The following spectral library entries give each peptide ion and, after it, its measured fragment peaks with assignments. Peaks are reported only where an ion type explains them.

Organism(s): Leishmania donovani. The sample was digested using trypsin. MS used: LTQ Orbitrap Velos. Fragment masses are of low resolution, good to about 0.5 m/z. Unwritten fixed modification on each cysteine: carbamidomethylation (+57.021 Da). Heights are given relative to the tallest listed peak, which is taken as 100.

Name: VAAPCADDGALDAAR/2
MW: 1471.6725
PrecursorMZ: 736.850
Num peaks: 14
317.24 51 y3
339.12 15 b4
432.41 36 y4
545.29 15 y5
570.19 33 b6
616.21 87 y6
673.42 46 y7
788.32 16 y8
903.42 36 y9
974.45 42 y10
1041.60 16 b11
1134.36 32 y11
1231.42 100 y12
1373.67 17 y14
Match confidence: almost certain

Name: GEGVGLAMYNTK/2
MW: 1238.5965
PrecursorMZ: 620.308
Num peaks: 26
187.05 3 b2
244.03 9 b3
315.18 31 a4
325.19 7 b4-H2O
343.16 17 b4
362.21 12 y3
382.15 3 b5-H2O
485.26 6 a6
495.27 32 b6-H2O
513.20 18 b6
525.30 22 y4
527.22 3 y10^2+
566.28 20 b7-H2O
584.31 8 b7
656.28 45 y5
697.28 15 b8-H2O
715.39 8 b8
727.29 100 y6
840.44 19 y7
860.31 6 b9-H2O
878.38 9 b9
897.43 100 y8
974.44 4 b10-H2O
992.47 4 b10
996.53 7 y9
1053.53 13 y10
Match confidence: almost certain

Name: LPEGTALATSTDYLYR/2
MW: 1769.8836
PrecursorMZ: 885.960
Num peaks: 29
338.11 3 y2
340.19 8 b3
369.13 5 a4
379.25 4 b4-H2O
397.25 4 b4
451.24 6 y3
480.27 5 b5-H2O
510.23 10 y8^2+
541.40 7 a6
551.33 10 b6-H2O
569.26 13 b6
614.15 23 y4
637.32 5 y11^2+
654.47 10 a7
664.37 15 b7-H2O
707.32 9 y13-H2O^2+
725.40 7 a8
729.25 4 y5
829.38 4 y15^2+
830.41 24 y6
854.59 4 b9
917.48 48 y7
1018.49 81 y8
1042.52 4 b11
1089.57 100 y9
1157.60 12 b12
1202.53 51 y10
1273.73 32 y11
1433.72 3 b14
Match confidence: almost certain

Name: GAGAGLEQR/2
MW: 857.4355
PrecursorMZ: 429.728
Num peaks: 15
129.07 17 b2
175.06 20 y1
186.13 15 b3
229.08 33 a4
257.06 21 b4
303.11 38 y2
314.09 14 b5
432.27 27 y3
538.28 12 b7-H2O
545.33 18 y4
556.14 10 b7
602.25 100 y5
673.40 7 y6
684.34 7 b8
730.27 32 y7
Match confidence: almost certain

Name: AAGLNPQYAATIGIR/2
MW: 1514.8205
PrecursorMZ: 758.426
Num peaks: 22
285.16 9 a4
313.26 3 b4
345.30 8 y3
410.29 6 b5-NH3
427.27 11 b5
458.30 7 y4
545.32 3 y10^2+
559.41 11 y5
630.46 13 y6
635.49 2 b7-NH3
652.40 3 b7
701.46 20 y7
798.43 4 b8-NH3
815.36 5 b8
864.51 16 y8
869.39 6 b9-NH3
886.45 3 b9
1040.42 4 b11-H2O
1089.63 100 y10
1153.59 4 b12-H2O
1171.58 5 b12
1203.66 18 y11
Match confidence: almost certain